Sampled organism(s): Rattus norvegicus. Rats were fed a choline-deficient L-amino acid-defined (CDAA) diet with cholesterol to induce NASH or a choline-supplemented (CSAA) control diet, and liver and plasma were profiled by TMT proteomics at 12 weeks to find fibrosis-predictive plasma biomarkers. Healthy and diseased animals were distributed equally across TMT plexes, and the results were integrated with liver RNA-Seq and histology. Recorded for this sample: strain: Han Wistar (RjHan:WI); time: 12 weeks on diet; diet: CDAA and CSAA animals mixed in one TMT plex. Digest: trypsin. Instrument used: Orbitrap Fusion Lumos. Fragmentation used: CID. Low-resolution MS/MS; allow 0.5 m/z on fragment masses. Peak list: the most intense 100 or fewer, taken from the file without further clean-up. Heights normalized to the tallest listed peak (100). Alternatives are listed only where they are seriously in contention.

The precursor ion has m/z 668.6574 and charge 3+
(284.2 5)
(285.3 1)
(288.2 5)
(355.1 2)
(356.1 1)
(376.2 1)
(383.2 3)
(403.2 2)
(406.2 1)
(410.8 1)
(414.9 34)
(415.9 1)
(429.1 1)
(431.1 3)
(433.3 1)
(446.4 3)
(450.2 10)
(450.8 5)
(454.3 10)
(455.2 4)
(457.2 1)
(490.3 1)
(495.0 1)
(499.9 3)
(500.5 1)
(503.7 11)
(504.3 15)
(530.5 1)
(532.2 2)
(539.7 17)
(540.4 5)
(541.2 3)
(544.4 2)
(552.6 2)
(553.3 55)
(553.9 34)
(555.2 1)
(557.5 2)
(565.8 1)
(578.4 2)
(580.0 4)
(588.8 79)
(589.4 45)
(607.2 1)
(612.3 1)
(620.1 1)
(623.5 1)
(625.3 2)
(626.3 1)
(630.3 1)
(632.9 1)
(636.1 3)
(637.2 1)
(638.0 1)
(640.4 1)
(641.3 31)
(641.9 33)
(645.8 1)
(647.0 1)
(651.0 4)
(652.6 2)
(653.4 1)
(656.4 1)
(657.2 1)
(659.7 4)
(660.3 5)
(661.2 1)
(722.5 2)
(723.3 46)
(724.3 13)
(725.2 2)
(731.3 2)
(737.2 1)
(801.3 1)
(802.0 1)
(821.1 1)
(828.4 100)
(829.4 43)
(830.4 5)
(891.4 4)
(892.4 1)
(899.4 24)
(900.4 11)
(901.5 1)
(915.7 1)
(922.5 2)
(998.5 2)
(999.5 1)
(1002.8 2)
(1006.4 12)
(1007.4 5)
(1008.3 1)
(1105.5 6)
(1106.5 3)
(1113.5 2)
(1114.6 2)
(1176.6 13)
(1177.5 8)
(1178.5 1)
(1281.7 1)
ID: [TMT6plex]-SAS[Phospho]PAPADVAPAQEDLR (confidence 0.80); else [TMT6plex]-S[Phospho]ASPAPADVAPAQEDLR (confidence 0.15)
The site of the modification is ambiguous.
Fragment annotation, taking the likeliest candidate: 288.2 y2, 532.2 y4, 660.3 y5, 731.3 y6, 828.4 y7, 414.9 y7^2, 899.4 y8, 450.2 y8^2, 998.5 y9, 499.9 y9^2, 557.5 y10^2, 641.3 y12^2, 723.3 b5, 891.4 b7, 1006.4 b8, 503.7 b8^2, 1105.5 b9, 553.3 b9^2, 1176.6 b10, 588.8 b10^2, 544.4 b9-H2O^2, 539.7 b10-H3PO4^2, 580.0 b10-H2O^2, 661.2 y5 isotope, 724.3 b5 isotope, 829.4 y7 isotope, 892.4 b7 isotope, 900.4 y8 isotope, 999.5 y9 isotope, 1106.5 b9 isotope, 1177.5 b10 isotope